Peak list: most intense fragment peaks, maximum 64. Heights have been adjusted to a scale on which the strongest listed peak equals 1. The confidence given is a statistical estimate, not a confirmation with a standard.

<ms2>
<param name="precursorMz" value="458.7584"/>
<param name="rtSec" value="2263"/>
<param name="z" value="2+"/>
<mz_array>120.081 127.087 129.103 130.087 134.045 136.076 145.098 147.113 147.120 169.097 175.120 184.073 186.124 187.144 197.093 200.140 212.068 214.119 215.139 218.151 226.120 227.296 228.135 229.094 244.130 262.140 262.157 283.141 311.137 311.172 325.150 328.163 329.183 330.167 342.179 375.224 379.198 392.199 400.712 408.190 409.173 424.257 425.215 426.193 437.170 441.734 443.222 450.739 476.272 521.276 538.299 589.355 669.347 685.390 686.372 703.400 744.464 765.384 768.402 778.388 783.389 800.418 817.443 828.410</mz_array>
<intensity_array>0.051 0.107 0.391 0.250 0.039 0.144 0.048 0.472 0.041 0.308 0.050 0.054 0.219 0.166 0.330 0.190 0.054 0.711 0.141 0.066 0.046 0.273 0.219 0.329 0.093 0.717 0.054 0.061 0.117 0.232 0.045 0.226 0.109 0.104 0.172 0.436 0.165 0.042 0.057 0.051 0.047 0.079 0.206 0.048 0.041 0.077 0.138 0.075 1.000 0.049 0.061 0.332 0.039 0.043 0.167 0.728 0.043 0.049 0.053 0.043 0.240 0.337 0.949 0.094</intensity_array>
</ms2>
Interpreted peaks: 147.113 is y1 +K; 262.140 is y2 +D; 375.224 is y3 +I; 476.272 is y4 +T; 589.355 is y5 +I; 703.400 is y6 +N; 817.443 is y7 +N; 214.119 is b2 +VN; 328.163 is b3 +N; 129.103 is y1-H2O; 130.087 is y1-NH3; 244.130 is y2-H2O; 685.390 is y6-H2O; 686.372 is y6-NH3; 800.418 is y7-NH3; 400.712 is y7-NH3++; 197.093 is b2-NH3; 311.137 is b3-NH3; 186.124 is a2; 187.144 is internal IT-CO; 200.140 is internal NI-CO; 215.139 is internal IT; 228.135 is internal NI; 229.094 is internal NN; 311.172 is internal NIT-H2O; 329.183 is internal NIT; 330.167 is internal TID; 342.179 is internal NNI; 443.222 is internal NNIT
Best hit: VNNITIDK
Confidence in the match: 99%
Molecular formula: C39H69N11O14
Theoretical neutral mass: 915.5025 Da
Bond coverage: 7 of 7
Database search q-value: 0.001
Observed mass: 915.502 Da

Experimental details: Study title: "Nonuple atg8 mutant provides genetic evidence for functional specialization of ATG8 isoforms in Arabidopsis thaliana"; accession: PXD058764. Taxonomy: Arabidopsis thaliana. The sample: strain: Col-0; material: seedlings, 7-day-old; extract: streptavidin pull-down of biotinylated proteins, on-bead trypsin digest. Digestion of the proteins employed trypsin. Fragmentation: HCD; instrument: Orbitrap Exploris 480.